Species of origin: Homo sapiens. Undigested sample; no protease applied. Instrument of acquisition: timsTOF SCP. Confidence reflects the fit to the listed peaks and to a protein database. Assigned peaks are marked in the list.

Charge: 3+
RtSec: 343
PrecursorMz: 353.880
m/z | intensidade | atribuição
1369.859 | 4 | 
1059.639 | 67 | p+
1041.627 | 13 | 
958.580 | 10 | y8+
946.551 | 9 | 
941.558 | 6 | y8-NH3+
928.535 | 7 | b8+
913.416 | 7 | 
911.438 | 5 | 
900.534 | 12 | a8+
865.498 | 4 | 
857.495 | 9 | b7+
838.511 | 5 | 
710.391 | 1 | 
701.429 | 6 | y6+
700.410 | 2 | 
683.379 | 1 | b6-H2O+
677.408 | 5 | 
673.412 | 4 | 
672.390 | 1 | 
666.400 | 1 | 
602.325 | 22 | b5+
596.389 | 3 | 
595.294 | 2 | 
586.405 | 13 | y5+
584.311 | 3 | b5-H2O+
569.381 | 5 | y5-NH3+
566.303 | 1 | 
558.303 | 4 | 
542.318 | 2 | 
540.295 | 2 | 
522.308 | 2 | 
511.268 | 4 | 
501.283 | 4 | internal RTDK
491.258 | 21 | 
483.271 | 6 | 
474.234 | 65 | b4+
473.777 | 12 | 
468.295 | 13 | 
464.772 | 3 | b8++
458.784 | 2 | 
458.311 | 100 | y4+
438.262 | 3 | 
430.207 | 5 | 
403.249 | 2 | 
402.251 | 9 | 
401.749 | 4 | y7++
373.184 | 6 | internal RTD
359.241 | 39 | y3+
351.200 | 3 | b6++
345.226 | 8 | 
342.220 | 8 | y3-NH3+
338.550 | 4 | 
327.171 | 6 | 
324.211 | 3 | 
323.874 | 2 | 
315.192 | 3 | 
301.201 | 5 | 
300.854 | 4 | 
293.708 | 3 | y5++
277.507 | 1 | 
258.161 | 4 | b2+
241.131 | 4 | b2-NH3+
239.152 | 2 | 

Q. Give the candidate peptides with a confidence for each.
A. TRTDKVRAL, 0.99

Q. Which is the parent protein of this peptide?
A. Protein transport protein Sec61 subunit alpha isoform 2 (SEC61A2, Q9H9S3), residues 222 to 230 (not unique: other genes encoding it, 1).

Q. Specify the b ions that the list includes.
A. b2, b4, b5, b6, b7 and b8.